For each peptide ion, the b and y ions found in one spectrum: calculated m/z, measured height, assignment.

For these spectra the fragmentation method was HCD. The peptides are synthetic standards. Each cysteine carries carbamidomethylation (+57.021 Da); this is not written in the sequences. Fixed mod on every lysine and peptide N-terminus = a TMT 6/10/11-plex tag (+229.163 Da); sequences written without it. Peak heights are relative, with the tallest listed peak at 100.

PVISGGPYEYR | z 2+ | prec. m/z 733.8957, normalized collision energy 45
175.1190 91 y1
327.2230 8 b1
338.1823 100 y2
426.2914 87 b2
467.2249 5 y3
539.3754 34 b3
626.4075 14 b4
683.4290 18 b5
727.3409 6 y5
740.4504 66 b6
784.3624 6 y6
837.5032 2 b7
841.3839 7 y7
928.4159 8 y8
1041.5000 3 y9
1140.5684 2 y10

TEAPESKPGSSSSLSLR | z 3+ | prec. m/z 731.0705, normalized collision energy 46
175.1190 78 y1
288.2030 9 y2
331.2179 36 b1
375.2350 7 y3
460.2605 100 b2
488.3191 8 y4
531.2976 53 b3
575.3511 9 y5
601.3451 23 b7++
628.3503 5 b4
662.3832 5 y6
678.3822 3 b9++
717.9093 4 y12++
721.8982 2 b10++
749.4152 6 y7
757.3929 19 b5
765.4142 3 b11++
808.9302 2 b12++
830.9570 3 y14++
836.4472 5 y8
844.4250 12 b6
852.4462 4 b13++
893.4687 10 y9
990.5214 52 y10

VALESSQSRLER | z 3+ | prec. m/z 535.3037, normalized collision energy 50
175.1190 65 y1
304.1616 8 y2
329.2386 56 b1
330.6930 1 y5++
400.2757 100 b2
417.2456 13 y3
481.7543 3 y8++
513.3598 39 b3
546.2756 3 y9++
638.3362 1 y11++
642.4024 19 b4
729.4344 5 b5
816.4664 2 b6
944.5250 1 b7

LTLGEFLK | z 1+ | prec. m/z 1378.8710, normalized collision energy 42
343.2543 94 b1
376.2757 50 y1
444.3019 100 b2
489.3598 16 y2
557.3860 32 b3
614.4075 40 b4
636.4282 15 y3
743.4501 56 b5
890.5185 18 b6

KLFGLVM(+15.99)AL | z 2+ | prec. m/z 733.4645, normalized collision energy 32
132.1019 2 y1
203.1390 4 y2
350.1744 15 y3
449.2428 3 y4
452.8047 7 b4++
509.3467 37 b5++
558.8809 81 b6++
587.4281 7 b1
632.3986 100 b7++
667.9172 49 b8++
700.5121 5 b2
847.5806 5 b3
904.6021 4 b4
1017.6861 14 b5
1116.7545 14 b6
1263.7899 1 b7